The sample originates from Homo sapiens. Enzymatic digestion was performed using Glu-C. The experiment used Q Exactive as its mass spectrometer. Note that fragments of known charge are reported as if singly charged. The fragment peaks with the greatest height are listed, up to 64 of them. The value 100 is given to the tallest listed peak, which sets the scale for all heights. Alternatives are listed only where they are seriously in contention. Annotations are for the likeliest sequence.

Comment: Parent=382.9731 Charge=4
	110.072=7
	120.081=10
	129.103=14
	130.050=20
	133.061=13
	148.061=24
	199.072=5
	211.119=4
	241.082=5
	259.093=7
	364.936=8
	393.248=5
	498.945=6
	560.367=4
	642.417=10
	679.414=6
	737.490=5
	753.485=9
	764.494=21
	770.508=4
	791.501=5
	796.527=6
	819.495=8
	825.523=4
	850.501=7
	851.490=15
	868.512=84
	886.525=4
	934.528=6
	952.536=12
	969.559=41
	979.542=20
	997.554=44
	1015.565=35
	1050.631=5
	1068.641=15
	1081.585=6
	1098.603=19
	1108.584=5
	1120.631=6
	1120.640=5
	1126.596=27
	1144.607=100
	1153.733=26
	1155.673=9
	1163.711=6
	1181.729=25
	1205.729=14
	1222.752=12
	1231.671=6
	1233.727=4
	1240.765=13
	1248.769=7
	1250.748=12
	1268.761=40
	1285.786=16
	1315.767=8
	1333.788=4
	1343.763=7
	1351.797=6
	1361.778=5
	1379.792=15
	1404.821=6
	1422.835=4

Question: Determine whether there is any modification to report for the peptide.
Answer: No, none to report.

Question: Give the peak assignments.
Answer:
* 133.061 = y1
* 560.367 = b4
* 825.523 = b6
* 1068.641 = b8
* 1181.729 = b9
* 1268.761 = b10
* 679.414 = b5-18
* 1050.631 = b8-18
* 1163.711 = b9-18
* 1250.748 = b10-18
* 1379.792 = b11-17
* 1153.733 = a9
* 1240.765 = a10
* 110.072 = immonium H
* 120.081 = immonium F

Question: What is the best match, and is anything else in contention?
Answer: FKRKHKKDISQN (0.99)

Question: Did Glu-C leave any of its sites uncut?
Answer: Missed sites: 0.

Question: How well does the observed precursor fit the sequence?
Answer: The error is -0.1 ppm relative to the theoretical m/z of 382.9731.

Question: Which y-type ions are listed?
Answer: y1.